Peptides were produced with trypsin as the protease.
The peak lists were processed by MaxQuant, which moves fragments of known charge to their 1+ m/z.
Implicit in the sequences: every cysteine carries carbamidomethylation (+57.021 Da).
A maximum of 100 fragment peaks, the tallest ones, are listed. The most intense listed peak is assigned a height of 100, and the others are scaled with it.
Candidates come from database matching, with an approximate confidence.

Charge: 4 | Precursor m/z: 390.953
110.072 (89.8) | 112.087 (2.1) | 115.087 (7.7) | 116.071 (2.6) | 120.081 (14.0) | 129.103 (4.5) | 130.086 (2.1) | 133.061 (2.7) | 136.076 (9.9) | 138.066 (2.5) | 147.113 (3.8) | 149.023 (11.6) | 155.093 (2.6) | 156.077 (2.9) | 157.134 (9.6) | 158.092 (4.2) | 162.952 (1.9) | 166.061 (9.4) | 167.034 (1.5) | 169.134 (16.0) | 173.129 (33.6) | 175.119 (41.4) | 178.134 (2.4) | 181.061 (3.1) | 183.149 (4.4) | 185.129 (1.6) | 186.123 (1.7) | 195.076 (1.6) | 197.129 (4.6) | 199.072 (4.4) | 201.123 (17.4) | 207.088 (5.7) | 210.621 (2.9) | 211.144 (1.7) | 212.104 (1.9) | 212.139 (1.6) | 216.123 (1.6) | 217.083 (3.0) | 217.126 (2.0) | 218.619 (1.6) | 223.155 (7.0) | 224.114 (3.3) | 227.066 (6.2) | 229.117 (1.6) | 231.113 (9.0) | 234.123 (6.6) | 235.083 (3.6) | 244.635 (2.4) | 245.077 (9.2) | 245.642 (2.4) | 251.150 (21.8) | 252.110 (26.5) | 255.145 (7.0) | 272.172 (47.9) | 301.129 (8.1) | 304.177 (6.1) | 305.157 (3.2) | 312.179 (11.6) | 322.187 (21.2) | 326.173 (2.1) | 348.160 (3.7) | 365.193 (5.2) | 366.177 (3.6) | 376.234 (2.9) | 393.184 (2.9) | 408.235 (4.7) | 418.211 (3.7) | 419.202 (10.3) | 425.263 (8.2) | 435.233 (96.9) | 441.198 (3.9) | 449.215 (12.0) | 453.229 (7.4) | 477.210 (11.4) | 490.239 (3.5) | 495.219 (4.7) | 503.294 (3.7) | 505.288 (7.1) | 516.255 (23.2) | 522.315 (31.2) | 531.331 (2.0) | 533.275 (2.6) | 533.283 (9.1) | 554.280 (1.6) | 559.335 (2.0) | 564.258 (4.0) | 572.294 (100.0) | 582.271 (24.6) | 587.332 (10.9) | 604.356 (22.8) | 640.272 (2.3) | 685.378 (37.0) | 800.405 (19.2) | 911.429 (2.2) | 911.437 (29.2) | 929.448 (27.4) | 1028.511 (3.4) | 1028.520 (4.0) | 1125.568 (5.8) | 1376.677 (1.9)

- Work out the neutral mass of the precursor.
  Taking the proton mass 1.00728 off the m/z and then multiplying by 4 gives 1559.783 Da.

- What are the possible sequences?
  ALHNPVEDLHYPR (very high, 99%)

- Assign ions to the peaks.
  y(4)+ = 572.29, y(3)+ = 435.23, imm(H) = 110.07, y(2)+ = 272.17, y(1)+ = 175.12, y(5)+ = 685.38, y(7)-H2O+ = 911.44, y(7)+ = 929.45, internal HN = 252.11, b(5)-NH3+ = 516.26, internal LH = 251.15, b(3)+ = 322.19, y(6)+ = 800.41, internal VE-CO = 201.12, internal PV-CO = 169.13, b(4)-NH3+ = 419.20, imm(Y) = 136.08, a(2)+ = 157.13, internal ED = 245.08, b(5)+ = 533.28, internal HY = 301.13, a(5)+ = 505.29, internal LH-CO = 223.16, y(2)-NH3+ = 255.15, internal ED-H2O = 227.07, b(3)-H2O+ = 304.18, y(9)+ = 1125.57, internal LHN = 365.19, internal EDLH = 495.22, internal PV = 197.13, y(1)-NH3+ = 158.09, y(8)+ = 1028.52, internal PVED = 441.20, y(3)-NH3+ = 418.21, internal DLH = 366.18, internal HN-CO = 224.11, internal ED-CO = 217.08, internal PVE = 326.17, imm(R-NH3) = 112.09, y(11)+ = 1376.68, internal NP = 212.10, internal VE = 229.12, b(2)+ = 185.13, y(9)-H2O++ = 554.28, b(4)++ = 218.62

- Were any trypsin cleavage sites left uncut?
  Zero missed sites.